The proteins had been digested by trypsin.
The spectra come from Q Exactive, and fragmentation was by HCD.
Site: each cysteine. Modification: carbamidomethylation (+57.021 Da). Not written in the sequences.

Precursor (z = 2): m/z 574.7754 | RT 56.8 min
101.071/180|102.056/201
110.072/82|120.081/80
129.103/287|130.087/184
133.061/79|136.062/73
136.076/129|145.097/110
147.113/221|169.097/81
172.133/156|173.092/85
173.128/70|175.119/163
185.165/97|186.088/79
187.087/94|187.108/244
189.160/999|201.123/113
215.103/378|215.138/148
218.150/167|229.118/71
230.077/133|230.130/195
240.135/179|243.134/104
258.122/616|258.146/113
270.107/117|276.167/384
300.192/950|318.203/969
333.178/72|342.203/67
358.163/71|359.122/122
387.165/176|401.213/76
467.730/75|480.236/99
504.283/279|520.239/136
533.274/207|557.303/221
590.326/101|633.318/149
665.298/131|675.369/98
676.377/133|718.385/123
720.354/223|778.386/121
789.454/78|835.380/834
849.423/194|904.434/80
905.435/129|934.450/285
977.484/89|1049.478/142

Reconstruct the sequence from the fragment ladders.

Taking the precursor at m/z 574.7754 with its charge of 2+, we get a neutral mass of 1147.536 Da.

Take water plus a proton (19.018) as the start and read the y series from the C-terminus:
y1 175.119: +156.101 = R
y2 276.167: +101.048 = T
y4 520.239: +244.072 = a gap that fits D + E, or M(+15.99) + P (order open)
y5 633.318: +113.079 = L/I
y6 720.354: +87.036 = S
y7 835.380: +115.026 = D
y8 934.450: +99.070 = V
y9 1049.478: +115.028 = D
Delta (MH+ - last y): 99.07 = V

Reading, N- to C-terminus: VDVDSL<244.072>TR (unresolved stretches are given as masses). L is written for L/I.

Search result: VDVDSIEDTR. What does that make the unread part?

ED weighs 244.070, for the gap of 244.072.
Calculated mass 1147.536 Da; observed 1147.536 Da.

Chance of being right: 99%
Ions assigned:
835.38 y7
276.17 y2
215.10 b2
934.45 y8
187.11 a2
720.35 y6
102.06 imm. E
175.12 y1
633.32 y5
1049.48 y9
520.24 y4
467.73 y8^2+
358.16 int. IED